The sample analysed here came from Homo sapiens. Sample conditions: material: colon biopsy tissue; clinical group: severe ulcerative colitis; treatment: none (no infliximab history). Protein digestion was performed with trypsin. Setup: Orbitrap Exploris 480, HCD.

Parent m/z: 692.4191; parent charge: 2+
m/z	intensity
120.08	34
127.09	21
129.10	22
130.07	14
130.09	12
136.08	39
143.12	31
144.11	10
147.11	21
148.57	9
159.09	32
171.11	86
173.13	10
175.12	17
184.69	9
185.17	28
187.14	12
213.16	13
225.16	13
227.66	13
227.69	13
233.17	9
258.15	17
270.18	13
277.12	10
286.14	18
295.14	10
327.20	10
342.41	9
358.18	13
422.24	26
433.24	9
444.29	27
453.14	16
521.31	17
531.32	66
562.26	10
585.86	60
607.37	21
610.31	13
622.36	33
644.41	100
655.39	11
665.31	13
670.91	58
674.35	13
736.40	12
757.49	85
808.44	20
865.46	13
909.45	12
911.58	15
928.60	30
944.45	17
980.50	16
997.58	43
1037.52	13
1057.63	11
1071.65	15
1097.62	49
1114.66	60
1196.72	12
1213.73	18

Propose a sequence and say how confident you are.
{"AVVGEK[Carbamyl]ILSGVIR": "90%"}

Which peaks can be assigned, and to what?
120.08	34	?
127.09	21	?
129.10	22	?
130.07	14	?
130.09	12	?
136.08	39	?
143.12	31	a2
144.11	10	?
147.11	21	?
148.57	9	?
159.09	32	?
171.11	86	b2
173.13	10	?
175.12	17	y1
184.69	9	?
185.17	28	VI-CO internal
187.14	12	?
213.16	13	VI internal
225.16	13	?
227.66	13	?
227.69	13	?
233.17	9	?
258.15	17	LSG internal
270.18	13	b3
277.12	10	?
286.14	18	VGE internal
295.14	10	?
327.20	10	b4
342.41	9	?
358.18	13	?
422.24	26	?
433.24	9	?
444.29	27	y4
453.14	16	?
521.31	17	?
531.32	66	y5
562.26	10	?
585.86	60	?
607.37	21	y11(2+)
610.31	13	b6-NH3
622.36	33	?
644.41	100	y6
655.39	11	?
665.31	13	?
670.91	58	?
674.35	13	?
736.40	12	?
757.49	85	y7
808.44	20	?
865.46	13	?
909.45	12	?
911.58	15	?
928.60	30	y8
944.45	17	?
980.50	16	?
997.58	43	?
1037.52	13	?
1057.63	11	y9
1071.65	15	?
1097.62	49	y10-NH3
1114.66	60	y10
1196.72	12	?
1213.73	18	y11

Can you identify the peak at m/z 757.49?
The ion y7 accounts for m/z 757.49: the last 7 residues (ILSGVIR), charge 1+.